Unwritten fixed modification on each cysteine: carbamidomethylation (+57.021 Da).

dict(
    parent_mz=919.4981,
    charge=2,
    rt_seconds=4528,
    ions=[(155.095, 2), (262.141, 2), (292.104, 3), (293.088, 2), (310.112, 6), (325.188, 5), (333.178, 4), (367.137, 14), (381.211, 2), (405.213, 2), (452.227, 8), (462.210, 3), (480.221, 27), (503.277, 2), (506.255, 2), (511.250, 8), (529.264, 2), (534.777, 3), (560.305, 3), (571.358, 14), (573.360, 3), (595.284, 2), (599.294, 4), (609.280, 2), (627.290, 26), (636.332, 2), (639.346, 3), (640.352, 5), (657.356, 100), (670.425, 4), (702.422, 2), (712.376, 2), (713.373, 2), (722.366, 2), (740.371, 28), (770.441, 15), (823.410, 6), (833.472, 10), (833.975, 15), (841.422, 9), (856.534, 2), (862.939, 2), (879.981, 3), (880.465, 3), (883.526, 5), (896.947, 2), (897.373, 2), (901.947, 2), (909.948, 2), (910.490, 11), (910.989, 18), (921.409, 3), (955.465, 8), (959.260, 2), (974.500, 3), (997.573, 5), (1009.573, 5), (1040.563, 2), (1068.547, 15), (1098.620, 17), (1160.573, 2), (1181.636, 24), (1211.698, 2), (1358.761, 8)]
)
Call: GDHGIFITNIIPGGIADK, very high, 99%
Modifications: none | Matched intensity: 84% | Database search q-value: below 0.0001 | Precursor neutral mass: 1836.982 Da
Marked peaks:
y2 262.141
b3-H2O 292.104
b3 310.112
internal-IPGG 325.188
y3 333.178
b4 367.137
a5 452.227
b5-H2O 462.210
b5 480.221
y5 503.277
internal-PGGIAD 511.250
b10++ 534.777
y6 560.305
a6 599.294
b6-H2O 609.280
b6 627.290
y7-H2O 639.346
y7 657.356
a7 712.376
b7-H2O 722.366
b7 740.371
y8 770.441
b8-H2O 823.410
y16++ 833.472
y16++ isotope 833.975
b8 841.422
y9 883.526
precursor-H2O++ 910.490
precursor-NH3++ 910.989
b9 955.465
y10 997.573
b10 1068.547
y11 1098.620
b11 1181.636
y12 1211.698
y13 1358.761

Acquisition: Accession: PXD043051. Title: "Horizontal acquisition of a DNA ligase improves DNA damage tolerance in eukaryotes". Sample: Adineta vaga. Sample conditions: material: whole animal soluble protein extract. Digestion: trypsin. Note that the instrument was timsTOF Pro.